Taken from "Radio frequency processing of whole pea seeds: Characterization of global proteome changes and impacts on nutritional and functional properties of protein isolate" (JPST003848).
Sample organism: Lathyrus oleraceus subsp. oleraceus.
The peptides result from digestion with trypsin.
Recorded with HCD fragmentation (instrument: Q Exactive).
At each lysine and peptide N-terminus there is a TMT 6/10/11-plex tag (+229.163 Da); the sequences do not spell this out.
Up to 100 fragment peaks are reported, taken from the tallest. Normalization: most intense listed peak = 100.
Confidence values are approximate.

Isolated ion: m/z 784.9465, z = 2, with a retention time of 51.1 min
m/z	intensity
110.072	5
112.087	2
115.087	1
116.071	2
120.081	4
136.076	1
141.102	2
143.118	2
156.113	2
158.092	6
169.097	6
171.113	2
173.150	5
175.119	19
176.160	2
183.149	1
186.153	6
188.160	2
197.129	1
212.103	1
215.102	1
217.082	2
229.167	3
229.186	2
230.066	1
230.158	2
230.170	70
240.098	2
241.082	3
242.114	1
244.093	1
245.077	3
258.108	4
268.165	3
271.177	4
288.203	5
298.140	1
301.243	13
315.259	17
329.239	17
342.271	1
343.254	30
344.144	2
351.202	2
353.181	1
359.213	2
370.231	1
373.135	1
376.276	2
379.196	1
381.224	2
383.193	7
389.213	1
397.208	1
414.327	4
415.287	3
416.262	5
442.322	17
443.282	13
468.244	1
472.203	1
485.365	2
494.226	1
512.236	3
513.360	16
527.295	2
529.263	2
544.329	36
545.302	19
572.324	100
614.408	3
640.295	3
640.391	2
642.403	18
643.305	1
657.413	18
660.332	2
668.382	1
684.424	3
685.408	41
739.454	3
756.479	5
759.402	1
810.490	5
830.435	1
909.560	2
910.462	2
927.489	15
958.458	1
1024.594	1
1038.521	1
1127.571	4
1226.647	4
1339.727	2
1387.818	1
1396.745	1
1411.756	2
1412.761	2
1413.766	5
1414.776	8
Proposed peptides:
* LVAEPAVDEQIR - high, 99%
Chemical formula: C66[13C]4H118N17[15N]O22
Mass error: +0.8 ppm
Intensity explained: 46%
Backbone bonds with an ion: 11 of 11
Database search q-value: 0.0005
Organism: Pisum sativum
Observed mass: 1567.878 Da
Assigned peaks: 112.087 = imm R-NH3; 158.092 = y1-NH3; 175.119 = y1; 230.170 = tag ion; 268.165 = internal PAV; 271.177 = y2-NH3; 288.203 = y2; 298.140 = internal AEP; 315.259 = a1; 343.254 = b1; 344.144 = internal VDE; 373.135 = internal DEQ; 383.193 = internal PAVD; 397.208 = internal VAEP; 414.327 = a2; 416.262 = y3; 442.322 = b2; 472.203 = internal VDEQ; 485.365 = a3; 512.236 = internal PAVDE; 513.360 = b3; 527.295 = y4-H2O; 545.302 = y4; 614.408 = a4; 640.295 = internal PAVDEQ; 642.403 = b4; 643.305 = y5-NH3; 660.332 = y5; 739.454 = b5; 759.402 = y6; 810.490 = b6; 830.435 = y7; 909.560 = b7; 910.462 = y8-NH3; 927.489 = y8; 1024.594 = b8; 1038.521 = y9-H2O; 1127.571 = y10; 1226.647 = y11